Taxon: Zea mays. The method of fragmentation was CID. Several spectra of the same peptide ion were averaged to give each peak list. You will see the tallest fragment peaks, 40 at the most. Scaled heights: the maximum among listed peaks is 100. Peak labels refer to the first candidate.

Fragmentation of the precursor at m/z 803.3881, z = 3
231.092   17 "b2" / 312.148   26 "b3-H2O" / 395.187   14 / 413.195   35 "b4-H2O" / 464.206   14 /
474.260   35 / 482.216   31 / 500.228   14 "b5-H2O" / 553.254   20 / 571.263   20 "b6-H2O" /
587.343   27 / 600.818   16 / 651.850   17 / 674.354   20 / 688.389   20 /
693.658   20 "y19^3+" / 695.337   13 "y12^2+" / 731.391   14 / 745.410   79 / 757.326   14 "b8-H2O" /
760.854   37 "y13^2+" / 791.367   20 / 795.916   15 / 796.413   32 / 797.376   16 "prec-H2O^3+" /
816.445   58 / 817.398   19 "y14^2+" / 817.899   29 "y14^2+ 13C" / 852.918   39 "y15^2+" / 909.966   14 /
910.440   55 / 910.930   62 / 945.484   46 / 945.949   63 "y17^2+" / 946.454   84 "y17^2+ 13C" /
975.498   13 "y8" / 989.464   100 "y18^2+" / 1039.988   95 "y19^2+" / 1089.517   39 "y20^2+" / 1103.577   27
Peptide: ETVTSADAIMDALDTAEEELKR (confidence 90%)
Bond coverage: 9 of 21
Residues whose order the peaks leave open: E1-T2, A6-D7, D11-D14, T15-R22